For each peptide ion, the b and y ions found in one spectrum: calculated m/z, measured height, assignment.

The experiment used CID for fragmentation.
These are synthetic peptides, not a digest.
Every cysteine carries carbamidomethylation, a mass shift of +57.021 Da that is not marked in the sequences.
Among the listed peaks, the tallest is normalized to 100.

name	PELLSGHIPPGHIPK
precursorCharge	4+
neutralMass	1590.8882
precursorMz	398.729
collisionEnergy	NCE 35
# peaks
147.113 [7] = y_1
179.128 [1] = y_3^2
216.799 [2] = y_6^3
227.103 [22] = b_2
244.166 [20] = y_2
247.658 [10] = y_4^2
249.150 [4] = y_7^3
276.169 [2] = y_5^2
286.845 [3] = y_8^3
324.695 [7] = y_6^2
332.531 [17] = y_9^3
340.187 [10] = b_3
351.538 [8] = y_10^3
357.250 [21] = y_3
367.695 [76] = b_7^2
373.221 [70] = y_7^2
380.549 [100] = y_11^3
412.556 [32] = b_12^3
418.244 [19] = y_12^3
424.237 [28] = b_8^2
429.763 [15] = y_8^2
450.251 [30] = b_13^3
453.271 [5] = b_4
455.938 [24] = y_13^3
472.764 [10] = b_9^2
482.602 [12] = b_14^3
494.309 [22] = y_4
498.293 [9] = y_9^2
498.952 [7] = y_14^3
521.290 [2] = b_10^2
526.804 [3] = y_10^2
549.801 [18] = b_11^2
551.330 [8] = y_5
570.320 [42] = y_11^2
597.324 [4] = b_6
618.330 [25] = b_12^2
626.862 [6] = y_12^2
648.383 [16] = y_6
674.872 [6] = b_13^2
683.404 [3] = y_13^2
734.383 [15] = b_7
745.436 [13] = y_7
747.925 [2] = y_14^2
847.467 [4] = b_8

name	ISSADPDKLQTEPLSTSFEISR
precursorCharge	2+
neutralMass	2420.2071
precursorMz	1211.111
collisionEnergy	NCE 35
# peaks
375.235 [2] = y_3
474.219 [2] = b_5
504.278 [2] = y_4
651.346 [2] = y_5
683.846 [3] = y_12^2
686.299 [3] = b_7
738.378 [6] = y_6
814.394 [4] = b_8
839.426 [7] = y_7
868.465 [16] = y_15^2
926.458 [15] = y_8
927.478 [16] = b_9
974.505 [54] = y_17^2
1023.997 [2] = b_19^2
1032.018 [3] = y_18^2
1039.542 [2] = y_9
1055.537 [7] = b_10
1067.537 [3] = y_19^2
1111.053 [3] = y_20^2
1136.595 [100] = y_10
1154.569 [5] = y_21^2
1156.584 [3] = b_11
1265.637 [22] = y_11
1285.627 [14] = b_12
1366.685 [36] = y_12
1494.743 [28] = y_13
1495.764 [24] = b_14
1607.828 [23] = y_14
1735.922 [7] = y_15
1948.002 [5] = y_17

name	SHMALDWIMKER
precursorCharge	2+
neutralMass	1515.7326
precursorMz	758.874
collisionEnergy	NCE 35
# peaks
225.098 [16] = b_2
304.162 [6] = y_2
356.139 [39] = b_3
427.176 [23] = b_4
432.257 [11] = y_3
477.729 [1] = b_8^2
489.247 [3] = y_7^2
540.260 [22] = b_5
543.249 [2] = b_9^2
545.789 [5] = y_8^2
563.297 [30] = y_4
581.308 [4] = y_9^2
607.296 [5] = b_10^2
646.828 [49] = y_10^2
655.287 [53] = b_6
671.818 [5] = b_11^2
676.381 [24] = y_5
715.358 [32] = y_11^2
841.366 [15] = b_7
862.460 [100] = y_6
954.450 [24] = b_8
977.487 [78] = y_7
1085.491 [12] = b_9
1090.571 [49] = y_8
1161.609 [80] = y_9
1213.586 [5] = b_10
1292.649 [67] = y_10
1342.628 [8] = b_11

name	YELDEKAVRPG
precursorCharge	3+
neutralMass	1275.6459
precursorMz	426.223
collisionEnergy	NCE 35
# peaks
293.113 [22] = b_2
314.200 [2] = y_6^2
329.193 [4] = y_3
378.722 [52] = y_7^2
406.197 [2] = b_3
436.235 [5] = y_8^2
492.777 [100] = y_9^2
499.299 [9] = y_5
521.224 [19] = b_4
557.299 [20] = y_10^2

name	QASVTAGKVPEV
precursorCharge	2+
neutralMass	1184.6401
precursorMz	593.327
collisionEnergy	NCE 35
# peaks
200.103 [4] = b_2
350.205 [8] = y_7^2
386.203 [20] = b_4
443.250 [40] = y_4
450.263 [8] = y_9^2
470.267 [28] = b_10^2
487.251 [20] = b_5
493.779 [28] = y_10^2
529.298 [20] = y_11^2
534.788 [100] = b_11^2
558.288 [20] = b_6
571.345 [56] = y_5
615.310 [4] = b_7
628.366 [60] = y_6
699.404 [48] = y_7
743.405 [24] = b_8
800.451 [76] = y_8
899.520 [8] = y_9
986.552 [28] = y_10

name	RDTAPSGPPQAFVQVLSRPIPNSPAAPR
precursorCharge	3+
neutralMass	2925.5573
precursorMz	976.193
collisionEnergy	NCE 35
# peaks
343.209 [1] = y_3
356.690 [2] = y_7^2
373.183 [3] = b_3
391.693 [1] = b_8^2
405.217 [1] = y_8^2
440.220 [1] = b_9^2
444.220 [7] = b_4
504.249 [3] = b_10^2
510.285 [2] = y_10^2
511.299 [6] = y_5
539.767 [10] = b_11^2
541.273 [3] = b_5
588.336 [3] = y_11^2
598.331 [6] = y_6
613.302 [8] = b_12^2
628.305 [5] = b_6
631.852 [5] = y_12^2
662.836 [4] = b_13^2
685.326 [14] = b_7
688.394 [4] = y_13^2
712.374 [3] = y_7
726.865 [9] = b_14^2
737.928 [3] = y_14^2
776.399 [9] = b_15^2
782.379 [3] = b_8
801.957 [3] = y_15^2
809.426 [28] = y_8
832.941 [2] = b_16^2
851.492 [7] = y_16^2
876.457 [3] = b_17^2
922.510 [10] = y_9
925.026 [5] = y_17^2
954.508 [46] = b_18^2
960.544 [14] = y_18^2
1003.034 [5] = b_19^2
1007.490 [4] = b_10
1019.563 [70] = y_10
1024.574 [3] = y_19^2
1059.576 [24] = b_20^2
1073.100 [7] = y_20^2
1078.528 [8] = b_11
1108.103 [1] = b_21^2
1150.137 [20] = y_22^2
1165.124 [11] = b_22^2
1175.664 [2] = y_11
1193.653 [13] = y_23^2
1208.640 [14] = b_23^2
1225.596 [6] = b_12
1257.167 [3] = b_24^2
1262.696 [2] = y_12
1277.698 [15] = y_25^2
1292.685 [18] = b_25^2
1324.664 [7] = b_13
1328.222 [100] = y_26^2
1376.730 [17] = b_27^2
1385.735 [34] = y_27^2
1452.723 [6] = b_14
1551.791 [2] = b_15
1664.875 [1] = b_16
1701.976 [1] = y_16

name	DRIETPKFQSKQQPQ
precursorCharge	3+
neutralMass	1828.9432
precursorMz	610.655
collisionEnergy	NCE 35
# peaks
244.129 [47] = y_2
257.635 [1] = b_4^2
272.135 [3] = b_2
372.188 [1] = y_3
385.219 [3] = b_3
420.732 [1] = b_7^2
422.220 [2] = y_7^2
494.267 [17] = b_8^2
495.754 [9] = y_8^2
500.246 [4] = y_4
514.262 [22] = b_4
558.296 [7] = b_9^2
559.801 [1] = y_9^2
601.812 [7] = b_10^2
615.310 [26] = b_5
628.341 [6] = y_5
658.852 [11] = y_11^2
665.859 [14] = b_11^2
712.362 [6] = b_6
715.373 [28] = y_6
723.373 [2] = y_12^2
729.889 [20] = b_12^2
779.915 [8] = y_13^2
793.918 [100] = b_13^2
840.457 [29] = b_7
842.444 [7] = b_14^2
843.432 [16] = y_7
857.965 [1] = y_14^2
987.526 [3] = b_8
990.500 [16] = y_8
1115.584 [1] = b_9

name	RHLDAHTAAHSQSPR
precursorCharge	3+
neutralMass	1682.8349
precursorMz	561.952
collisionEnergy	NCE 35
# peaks
272.172 [2] = y_2
356.180 [6] = y_6^2
359.204 [1] = y_3
365.691 [4] = b_6^2
407.251 [3] = b_3
416.215 [5] = b_7^2
427.217 [4] = y_8^2
451.733 [9] = b_8^2
477.741 [7] = y_9^2
487.262 [17] = y_4
522.278 [32] = b_4
546.271 [7] = y_10^2
555.781 [100] = b_10^2
574.294 [16] = y_5
581.789 [22] = y_11^2
593.315 [4] = b_5
599.297 [2] = b_11^2
639.303 [3] = y_12^2
695.845 [2] = y_13^2
711.353 [14] = y_6
730.374 [5] = b_6
755.369 [2] = b_14^2
764.374 [7] = y_14^2
782.390 [6] = y_7
853.427 [4] = y_8
902.459 [1] = b_8
954.475 [4] = y_9
973.496 [5] = b_9
1197.587 [2] = b_11

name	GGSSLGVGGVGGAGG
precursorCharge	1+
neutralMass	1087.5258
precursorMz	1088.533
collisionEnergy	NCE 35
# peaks
417.209 [4] = y_6
474.231 [11] = y_7
531.252 [91] = y_8
558.288 [6] = b_7
615.310 [6] = b_8
630.321 [19] = y_9
672.331 [9] = b_9
687.342 [78] = y_10
771.400 [48] = b_10
800.426 [35] = y_11
828.421 [19] = b_11
885.442 [19] = b_12
887.458 [26] = y_12
956.480 [100] = b_13
974.490 [13] = y_13
1013.501 [43] = b_14

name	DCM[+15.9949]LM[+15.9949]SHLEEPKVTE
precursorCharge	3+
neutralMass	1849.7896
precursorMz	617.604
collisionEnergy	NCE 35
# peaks
249.108 [5] = y_2
276.065 [14] = b_2
416.208 [1] = y_7^2
423.100 [8] = b_3
454.159 [6] = b_7^2
472.750 [3] = y_8^2
476.271 [1] = y_4
510.701 [2] = b_8^2
536.184 [7] = b_4
541.280 [8] = y_9^2
573.324 [24] = y_5
575.222 [26] = b_9^2
584.796 [29] = y_10^2
639.744 [6] = b_10^2
658.314 [29] = y_11^2
683.220 [10] = b_5
688.270 [2] = b_11^2
702.367 [9] = y_6
714.856 [60] = y_12^2
752.317 [4] = b_12^2
770.252 [3] = b_6
788.373 [100] = y_13^2
801.852 [12] = b_13^2
831.409 [7] = y_7
852.375 [12] = b_14^2
868.389 [1] = y_14^2
907.311 [2] = b_7
944.494 [4] = y_8
1149.437 [1] = b_9
1278.480 [2] = b_10

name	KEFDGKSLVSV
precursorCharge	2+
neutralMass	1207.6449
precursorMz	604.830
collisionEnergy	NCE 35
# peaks
205.118 [24] = y_2
258.145 [9] = b_2
304.187 [12] = y_3
316.703 [1] = y_6^2
345.213 [6] = y_7^2
353.182 [5] = b_6^2
396.698 [3] = b_7^2
402.727 [8] = y_8^2
405.213 [18] = b_3
417.271 [9] = y_4
453.240 [13] = b_8^2
476.261 [3] = y_9^2
502.774 [88] = b_9^2
504.303 [13] = y_5
520.240 [97] = b_4
540.782 [15] = y_10^2
546.290 [82] = b_10^2
577.262 [35] = b_5
632.398 [4] = y_6
689.419 [100] = y_7
705.357 [40] = b_6
792.389 [12] = b_7
804.446 [36] = y_8
905.473 [42] = b_8
951.515 [78] = y_9
1004.541 [71] = b_9
1080.557 [88] = y_10
1091.573 [3] = b_10

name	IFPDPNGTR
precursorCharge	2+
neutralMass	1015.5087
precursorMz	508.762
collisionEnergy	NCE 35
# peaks
261.160 [26] = b_2
378.685 [100] = y_7^2
452.220 [4] = y_8^2
473.239 [1] = b_4
544.284 [5] = y_5
756.363 [82] = y_7